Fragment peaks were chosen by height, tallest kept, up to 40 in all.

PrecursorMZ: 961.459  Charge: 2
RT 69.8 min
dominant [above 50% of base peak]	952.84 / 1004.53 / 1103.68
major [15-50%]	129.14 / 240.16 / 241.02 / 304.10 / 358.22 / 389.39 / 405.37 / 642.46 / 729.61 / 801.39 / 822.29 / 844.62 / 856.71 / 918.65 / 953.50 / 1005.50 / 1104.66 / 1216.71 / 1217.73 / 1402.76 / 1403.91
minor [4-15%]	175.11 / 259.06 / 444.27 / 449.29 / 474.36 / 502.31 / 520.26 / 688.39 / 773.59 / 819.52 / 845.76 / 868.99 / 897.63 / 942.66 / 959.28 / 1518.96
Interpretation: EKFDWIVC(+57.02)DSPAGIER (99%)
Mods: carbamidomethylation on C8; Molecular formula: C85H128N22O27S; Theoretical neutral mass: 1920.9040 Da; Matched intensity: 67%; Backbone bonds with an ion: 10 of 15; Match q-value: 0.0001; Protein: Septum site-determining protein MinD (minD, A0A1S1P9K6); Protein positions: 111-126; Measured neutral mass: 1920.903 Da
Annotation:
175.11 y1
240.16 b2-H2O
405.37 b3
474.36 y4
502.31 b4-H2O
520.26 b4
642.46 y6
688.39 b5-H2O
729.61 y7
819.52 b6
844.62 y8
845.76 y8 13C
918.65 b7
952.84 precursor-H2O²⁺
1004.53 y9
1005.50 y9 13C
1103.68 y10
1104.66 y10 13C
1216.71 y11
1402.76 y12
1403.91 y12 13C

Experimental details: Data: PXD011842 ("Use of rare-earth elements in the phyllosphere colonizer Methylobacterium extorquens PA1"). Sample from Methylorubrum extorquens PA1. The digesting enzyme was trypsin. The peptide ions were fragmented by HCD; the mass spectrometer was Orbitrap Fusion. MS2 resolution: low (0.5 m/z tolerance).